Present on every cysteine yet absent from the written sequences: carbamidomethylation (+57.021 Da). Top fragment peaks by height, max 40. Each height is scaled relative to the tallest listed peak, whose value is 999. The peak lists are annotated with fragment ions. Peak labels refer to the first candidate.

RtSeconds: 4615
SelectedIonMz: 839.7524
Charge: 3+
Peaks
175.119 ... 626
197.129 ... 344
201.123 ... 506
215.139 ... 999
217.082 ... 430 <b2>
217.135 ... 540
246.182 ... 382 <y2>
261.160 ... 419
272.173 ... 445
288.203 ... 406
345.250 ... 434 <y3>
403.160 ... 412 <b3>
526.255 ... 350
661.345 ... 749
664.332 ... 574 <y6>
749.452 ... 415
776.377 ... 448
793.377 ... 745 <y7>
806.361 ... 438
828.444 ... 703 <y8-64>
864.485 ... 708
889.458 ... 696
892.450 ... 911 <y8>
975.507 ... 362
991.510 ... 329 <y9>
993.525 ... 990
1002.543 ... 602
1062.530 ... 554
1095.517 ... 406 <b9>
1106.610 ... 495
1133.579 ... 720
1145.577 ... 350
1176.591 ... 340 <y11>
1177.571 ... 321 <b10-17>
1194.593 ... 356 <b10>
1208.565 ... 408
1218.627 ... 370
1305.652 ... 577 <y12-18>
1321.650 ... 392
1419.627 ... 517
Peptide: TDWLDGK[Carbamyl]HVVFGQVVEGM[Oxidation]DVVK (strong)
PTMs: carbamylation on K7 and oxidation on M18
Molecular formula: C112H173N29O35S
Precursor error: -0.6 ppm
Explained intensity: 33%
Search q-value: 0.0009
Measured neutral mass: 2516.235 Da

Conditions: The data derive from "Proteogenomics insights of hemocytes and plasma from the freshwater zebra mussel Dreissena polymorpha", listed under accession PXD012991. Sample: Dreissena polymorpha. Proteins were digested with trypsin. The experiment used Q Exactive as its mass spectrometer.